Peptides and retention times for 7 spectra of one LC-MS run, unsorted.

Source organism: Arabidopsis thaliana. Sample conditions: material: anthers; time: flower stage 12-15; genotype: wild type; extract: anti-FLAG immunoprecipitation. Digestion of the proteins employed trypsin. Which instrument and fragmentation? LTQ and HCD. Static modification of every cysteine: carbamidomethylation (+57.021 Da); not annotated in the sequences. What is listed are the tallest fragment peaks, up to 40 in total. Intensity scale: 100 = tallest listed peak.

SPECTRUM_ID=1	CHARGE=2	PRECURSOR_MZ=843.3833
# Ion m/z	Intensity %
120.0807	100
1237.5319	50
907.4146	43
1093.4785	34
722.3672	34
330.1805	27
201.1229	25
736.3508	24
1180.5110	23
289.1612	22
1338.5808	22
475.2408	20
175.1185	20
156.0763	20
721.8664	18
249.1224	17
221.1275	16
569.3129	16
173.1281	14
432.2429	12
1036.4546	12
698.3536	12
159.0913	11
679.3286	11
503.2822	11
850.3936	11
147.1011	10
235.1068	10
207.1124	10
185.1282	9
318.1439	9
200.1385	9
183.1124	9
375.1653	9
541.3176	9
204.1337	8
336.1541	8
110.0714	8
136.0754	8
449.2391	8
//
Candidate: LSFTGSGEGNGGFWNR [0.99]
Fragment matches: imm. F 120.0807; imm. W 159.0913; a2 173.1281; y1 175.1185; b2-H2O 183.1124; b2 201.1229; internal SF-CO 207.1124; internal FT-CO 221.1275; internal SF 235.1068; internal FT 249.1224; y2 289.1612; internal SFT-H2O 318.1439; b3-H2O 330.1805; internal SFT 336.1541; b4 449.2391; y3 475.2408; y5 679.3286; y6 736.3508; y7 850.3936; y8 907.4146; y9 1036.4546; y10 1093.4785; y11 1180.5110; y12 1237.5319; y13 1338.5808
Recorded at 40.3 min

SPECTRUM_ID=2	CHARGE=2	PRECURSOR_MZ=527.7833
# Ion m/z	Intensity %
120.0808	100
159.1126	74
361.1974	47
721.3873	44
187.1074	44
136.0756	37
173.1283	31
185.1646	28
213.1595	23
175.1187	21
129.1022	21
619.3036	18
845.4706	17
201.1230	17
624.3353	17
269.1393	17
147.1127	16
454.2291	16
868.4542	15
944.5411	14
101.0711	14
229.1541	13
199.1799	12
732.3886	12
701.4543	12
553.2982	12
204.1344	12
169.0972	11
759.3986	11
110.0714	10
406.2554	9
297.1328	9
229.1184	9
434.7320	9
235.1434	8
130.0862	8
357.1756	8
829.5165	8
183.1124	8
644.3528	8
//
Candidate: SVFPAVSYGK [0.99]
Fragment matches: imm. F 120.0808; y1-H2O 129.1022; y1-NH3 130.0862; imm. Y 136.0756; y1 147.1127; a2 159.1126; b2-H2O 169.0972; b2 187.1074; y2 204.1344; y7++ 361.1974; y8++ 434.7320; y4 454.2291; y5 553.2982; y6 624.3353; y7 721.3873; y8 868.4542
Recorded at 29.8 min

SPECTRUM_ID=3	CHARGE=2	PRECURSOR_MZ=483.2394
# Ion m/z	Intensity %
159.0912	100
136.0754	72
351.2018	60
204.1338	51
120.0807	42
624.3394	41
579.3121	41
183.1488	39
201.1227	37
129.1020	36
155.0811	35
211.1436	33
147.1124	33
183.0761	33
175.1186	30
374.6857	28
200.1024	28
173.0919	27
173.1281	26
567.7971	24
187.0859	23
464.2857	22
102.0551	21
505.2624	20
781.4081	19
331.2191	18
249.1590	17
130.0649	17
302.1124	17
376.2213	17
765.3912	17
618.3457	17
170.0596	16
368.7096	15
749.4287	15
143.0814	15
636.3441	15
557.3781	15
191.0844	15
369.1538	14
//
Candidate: EAWDIFGK [0.99]
Fragment matches: a1 102.0551; imm. F 120.0807; y1-H2O 129.1020; y1 147.1124; imm. W 159.0912; a2 173.0919; b2-H2O 183.0761; y2 204.1338; internal WD 302.1124; y3 351.2018; b3-H2O 369.1538; y6-NH3++ 374.6857; y4 464.2857; y5 579.3121; y6 765.3912
Recorded at 42.7 min

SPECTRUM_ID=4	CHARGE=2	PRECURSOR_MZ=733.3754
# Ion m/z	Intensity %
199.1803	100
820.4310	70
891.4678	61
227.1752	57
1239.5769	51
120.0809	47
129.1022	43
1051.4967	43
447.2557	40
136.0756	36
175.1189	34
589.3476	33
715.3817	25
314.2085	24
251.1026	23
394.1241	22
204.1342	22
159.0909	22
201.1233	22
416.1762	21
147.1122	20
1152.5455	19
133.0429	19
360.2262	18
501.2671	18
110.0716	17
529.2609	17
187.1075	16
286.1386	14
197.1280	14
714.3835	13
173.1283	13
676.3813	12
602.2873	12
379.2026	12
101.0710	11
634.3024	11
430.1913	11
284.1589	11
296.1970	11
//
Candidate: LLSTCASGSPLGFR [0.99]
Fragment matches: imm. F 120.0809; imm. C(cam) 133.0429; internal LS-CO 173.1283; y1 175.1189; a2 199.1803; internal LS 201.1233; b2 227.1752; b3-H2O 296.1970; b3 314.2085; y5 589.3476; y6 676.3813; y7-H2O 715.3817; y8 820.4310; y9 891.4678; y10 1051.4967; y11 1152.5455; y12 1239.5769
Recorded at 35.6 min

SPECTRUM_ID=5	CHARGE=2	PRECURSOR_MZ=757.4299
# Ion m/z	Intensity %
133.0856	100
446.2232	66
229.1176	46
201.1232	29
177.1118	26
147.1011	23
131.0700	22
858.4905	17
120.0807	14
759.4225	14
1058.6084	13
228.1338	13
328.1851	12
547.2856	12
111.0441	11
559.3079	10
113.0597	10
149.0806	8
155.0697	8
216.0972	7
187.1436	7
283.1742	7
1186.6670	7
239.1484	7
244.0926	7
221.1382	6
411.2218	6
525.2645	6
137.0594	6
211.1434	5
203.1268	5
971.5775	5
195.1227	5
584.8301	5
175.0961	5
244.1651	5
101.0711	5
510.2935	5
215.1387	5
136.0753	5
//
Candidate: DLVQSIVSLLPSDK [0.99]
Fragment matches: imm. Q 101.0711; a2 201.1232; internal LP 211.1434; internal QS 216.0972; internal VQ 228.1338; b2 229.1176; b3 328.1851; y4 446.2232; b5-H2O 525.2645; y5 559.3079; y11-H2O++ 584.8301; y7 759.4225; y8 858.4905; y9 971.5775; y10 1058.6084; y11 1186.6670
Recorded at 55.5 min

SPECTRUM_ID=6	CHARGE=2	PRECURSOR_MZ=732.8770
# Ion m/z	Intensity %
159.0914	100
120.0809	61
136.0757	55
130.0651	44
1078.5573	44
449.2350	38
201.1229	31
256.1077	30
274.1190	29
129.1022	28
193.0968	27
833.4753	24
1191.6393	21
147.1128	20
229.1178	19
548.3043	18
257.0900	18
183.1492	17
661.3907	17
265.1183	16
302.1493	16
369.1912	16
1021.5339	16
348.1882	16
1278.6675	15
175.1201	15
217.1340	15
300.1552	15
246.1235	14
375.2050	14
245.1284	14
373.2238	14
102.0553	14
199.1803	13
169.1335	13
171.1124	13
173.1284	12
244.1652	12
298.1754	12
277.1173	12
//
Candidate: WSLGGMTALVTGGSK [0.99]
Fragment matches: y1-H2O 129.1022; y1 147.1128; imm. W 159.0914; internal LG 171.1124; internal SL-CO 173.1284; internal SL 201.1229; a2 246.1235; b2-H2O 256.1077; b2 274.1190; y4 348.1882; b3-H2O 369.1912; y5 449.2350; y6 548.3043; y7 661.3907; y9 833.4753; y11 1021.5339; y12 1078.5573; y13 1191.6393; y14 1278.6675
Recorded at 51.3 min

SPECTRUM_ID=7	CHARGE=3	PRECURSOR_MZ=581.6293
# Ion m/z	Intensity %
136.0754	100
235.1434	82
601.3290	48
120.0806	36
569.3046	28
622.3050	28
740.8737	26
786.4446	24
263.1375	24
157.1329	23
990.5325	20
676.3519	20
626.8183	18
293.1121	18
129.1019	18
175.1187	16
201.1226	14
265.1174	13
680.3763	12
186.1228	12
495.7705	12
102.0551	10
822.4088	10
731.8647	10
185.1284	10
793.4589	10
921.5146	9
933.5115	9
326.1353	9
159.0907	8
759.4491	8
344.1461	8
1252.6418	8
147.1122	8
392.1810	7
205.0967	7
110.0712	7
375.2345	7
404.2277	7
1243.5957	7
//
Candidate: VYEVDFGFGKPETVR [0.99]
Fragment matches: imm. E 102.0551; imm. F 120.0806; imm. Y 136.0754; y1 175.1187; internal GK 186.1228; internal TV 201.1226; internal FG 205.0967; a2 235.1434; b2 263.1375; internal YE-CO 265.1174; internal YE 293.1121; internal EVD-H2O 326.1353; internal EVD 344.1461; y3 375.2345; b3 392.1810; y9++ 495.7705; y10++ 569.3046; y5 601.3290; y11++ 626.8183; y12++ 676.3519; y13-H2O++ 731.8647; y13++ 740.8737; y7 786.4446; y14++ 822.4088; y8 933.5115; y9 990.5325
Recorded at 39.5 min